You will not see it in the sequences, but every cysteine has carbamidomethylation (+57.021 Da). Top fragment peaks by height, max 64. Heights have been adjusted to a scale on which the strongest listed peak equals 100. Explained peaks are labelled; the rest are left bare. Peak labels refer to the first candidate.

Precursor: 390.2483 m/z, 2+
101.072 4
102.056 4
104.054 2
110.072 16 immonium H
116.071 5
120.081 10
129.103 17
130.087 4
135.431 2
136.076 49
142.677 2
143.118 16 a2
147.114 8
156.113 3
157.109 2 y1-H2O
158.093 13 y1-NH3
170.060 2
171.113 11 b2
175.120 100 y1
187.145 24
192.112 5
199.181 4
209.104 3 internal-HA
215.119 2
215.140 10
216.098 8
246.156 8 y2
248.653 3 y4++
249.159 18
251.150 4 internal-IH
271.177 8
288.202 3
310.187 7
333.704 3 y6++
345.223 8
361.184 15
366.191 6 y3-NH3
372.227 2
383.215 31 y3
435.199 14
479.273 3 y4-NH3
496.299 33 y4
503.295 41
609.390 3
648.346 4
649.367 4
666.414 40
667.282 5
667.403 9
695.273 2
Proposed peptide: IGIIHAR
P(correct): 99%
Formula: C35H62N12O8 | Mass error: +0.9 ppm | Matched intensity: 42% | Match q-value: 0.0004 | Taxon: Neurospora crassa | Order taken from the database: none

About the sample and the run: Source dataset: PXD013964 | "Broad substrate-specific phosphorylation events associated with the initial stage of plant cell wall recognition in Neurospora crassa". The biological source of the sample is Neurospora crassa. Recorded for this sample: strain: FGSC 2489; genotype: wild type; medium: Vogel's salts, pre-grown on 2% sucrose; treatment: cellobiose; dose: 0.5%; time: 2 minute. The enzyme used for digestion was trypsin. Note that the instrument was Q Exactive.